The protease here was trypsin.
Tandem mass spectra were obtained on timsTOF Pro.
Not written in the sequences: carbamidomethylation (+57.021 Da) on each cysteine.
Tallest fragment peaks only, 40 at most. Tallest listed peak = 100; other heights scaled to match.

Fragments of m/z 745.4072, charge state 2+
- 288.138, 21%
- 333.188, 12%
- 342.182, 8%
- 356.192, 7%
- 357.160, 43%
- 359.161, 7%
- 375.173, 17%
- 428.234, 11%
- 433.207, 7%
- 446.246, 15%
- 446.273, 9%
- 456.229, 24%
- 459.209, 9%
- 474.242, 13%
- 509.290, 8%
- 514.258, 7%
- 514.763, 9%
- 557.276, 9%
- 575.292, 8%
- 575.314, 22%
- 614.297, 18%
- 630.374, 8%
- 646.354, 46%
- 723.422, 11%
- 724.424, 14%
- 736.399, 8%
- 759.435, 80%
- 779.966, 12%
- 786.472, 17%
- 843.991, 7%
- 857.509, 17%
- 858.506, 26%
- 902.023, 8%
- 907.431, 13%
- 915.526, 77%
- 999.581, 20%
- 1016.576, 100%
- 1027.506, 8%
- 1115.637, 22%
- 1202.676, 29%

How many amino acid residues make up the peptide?
Number of residues: 15.

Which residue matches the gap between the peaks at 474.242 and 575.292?
For a gap of 101.050, the match is threonine (T), with residue mass 101.048.

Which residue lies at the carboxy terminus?
R = arginine.

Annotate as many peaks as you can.
1016.58 y_10, 759.44 y_7, 915.53 y_9, 646.35 y_6, 357.16 b_4-H2O, 1202.68 y_12, 858.51 y_8, 456.23 b_5-H2O, 575.31 y_5, 1115.64 y_11, 288.14 b_3, 614.30 b_7-H2O, 375.17 b_4, 446.25 a_5, 474.24 b_5, 333.19 y_3, 557.28 b_6-H2O, 446.27 y_4, 575.29 b_6, 736.40 p-H2O 2+

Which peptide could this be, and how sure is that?
* MGVSVTGVLAELTGR (confidence 0.99)

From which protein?
Pyruvate dehydrogenase E1 component subunit alpha (EDS130_LOCUS32181, A0A814B4C4, Adineta ricciae), residues 140 to 154; number of other genes with the same peptide: 2.

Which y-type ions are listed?
y3, y4, y5, y6, y7, y8, y9, y10, y11 and y12.